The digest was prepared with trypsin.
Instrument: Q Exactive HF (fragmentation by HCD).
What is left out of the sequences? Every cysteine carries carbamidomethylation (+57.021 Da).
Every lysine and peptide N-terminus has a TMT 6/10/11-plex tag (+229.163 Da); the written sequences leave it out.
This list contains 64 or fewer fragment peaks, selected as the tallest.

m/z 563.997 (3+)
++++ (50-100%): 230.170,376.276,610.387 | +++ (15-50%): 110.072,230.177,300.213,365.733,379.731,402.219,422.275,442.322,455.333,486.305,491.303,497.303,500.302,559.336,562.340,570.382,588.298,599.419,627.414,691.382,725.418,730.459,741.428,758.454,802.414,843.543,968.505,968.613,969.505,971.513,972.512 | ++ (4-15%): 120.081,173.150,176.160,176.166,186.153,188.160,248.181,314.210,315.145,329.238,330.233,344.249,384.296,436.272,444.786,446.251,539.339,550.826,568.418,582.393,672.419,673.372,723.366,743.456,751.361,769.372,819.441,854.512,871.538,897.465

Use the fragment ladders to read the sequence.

The precursor ion at m/z 563.997 carries charge 3+, so its neutral mass is 1688.969 Da.

Stepping through the y ions from the C-terminus, beginning from water plus a proton (19.018):
y1 376.276: +357.258 = K(+229.16)
y2 491.303: +115.027 = D
y3 562.340: +71.037 = A
y4 691.382: +129.042 = E
y5 819.441: +128.059 = Q
Beyond the last y ion, up to the whole peptide (MH+): 870.54 = a stretch that the mass alone does not identify

b ions in order from the N-terminus, measured from a proton (1.007):
b(n) 627.414: +626.407 = a stretch that the mass alone does not identify
b(n) 758.454: +131.040 = M
b(n) 871.538: +113.084 = L/I

So far the sequence reads [626.407]MLQEADK, with masses in place of the unread parts. L stands for leucine or isoleucine, which have the same mass.

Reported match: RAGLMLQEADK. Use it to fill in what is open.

626.407: [TMT6plex]-RAGL, 626.407 by calculation
The whole peptide comes to 1688.965 Da, against 1688.969 measured.

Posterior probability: 0.99
Ions assigned: y1 at 376.28 | y2 at 491.30 | y3 at 562.34 | y4 at 691.38 | y5 at 819.44 | b4 at 627.41 | b4^2+ at 314.21 | b5 at 758.45 | b5^2+ at 379.73 | b6 at 871.54 | b6^2+ at 436.27 | b7^2+ at 500.30 | y4-18 at 673.37 | y5-17 at 802.41 | b3-17 at 497.30 | b4-17 at 610.39 | b5-17 at 741.43 | b6-17 at 854.51 | a4 at 599.42 | a5 at 730.46 | a6 at 843.54 | intact tag at 230.17